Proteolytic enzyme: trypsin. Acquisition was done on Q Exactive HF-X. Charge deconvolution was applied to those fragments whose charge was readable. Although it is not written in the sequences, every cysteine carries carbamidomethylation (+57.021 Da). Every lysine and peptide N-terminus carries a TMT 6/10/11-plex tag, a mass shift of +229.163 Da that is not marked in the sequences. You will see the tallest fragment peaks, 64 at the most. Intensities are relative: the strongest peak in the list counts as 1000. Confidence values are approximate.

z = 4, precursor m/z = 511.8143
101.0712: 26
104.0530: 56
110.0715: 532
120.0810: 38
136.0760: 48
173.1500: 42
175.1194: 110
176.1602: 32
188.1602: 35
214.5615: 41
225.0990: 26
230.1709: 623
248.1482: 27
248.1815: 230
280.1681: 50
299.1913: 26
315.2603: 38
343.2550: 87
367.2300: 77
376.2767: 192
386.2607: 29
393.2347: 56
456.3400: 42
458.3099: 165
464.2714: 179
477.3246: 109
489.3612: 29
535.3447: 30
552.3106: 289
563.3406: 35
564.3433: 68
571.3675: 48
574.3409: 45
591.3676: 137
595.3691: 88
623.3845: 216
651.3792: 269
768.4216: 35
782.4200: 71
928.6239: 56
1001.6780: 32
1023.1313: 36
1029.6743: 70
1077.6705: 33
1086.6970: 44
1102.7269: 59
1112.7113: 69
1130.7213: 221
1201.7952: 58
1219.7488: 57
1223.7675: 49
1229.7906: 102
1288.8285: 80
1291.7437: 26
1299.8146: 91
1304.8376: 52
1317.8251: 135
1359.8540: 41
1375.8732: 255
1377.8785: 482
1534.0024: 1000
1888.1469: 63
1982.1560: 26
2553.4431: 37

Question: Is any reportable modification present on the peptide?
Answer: The answer is no.

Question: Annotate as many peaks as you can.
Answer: 376.2767 = y1 +K, 477.3246 = y2 +T, 591.3676 = y3 +N, 343.2550 = b1 +L, 456.3400 = b2 +L, 571.3675 = b3 +D, 928.6239 = b4 +K, 1029.6743 = b5 +T, 1130.7213 = b6 +T, 1229.7906 = b7 +V, 574.3409 = y3-NH3, 1112.7113 = b6-H2O, 315.2603 = a1, 1001.6780 = a5, 1102.7269 = a6, 1201.7952 = a7, 110.0715 = imm. H, 230.1709 = whole tag

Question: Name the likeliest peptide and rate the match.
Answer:
* LLDKTTVSHNTK (confidence 99%)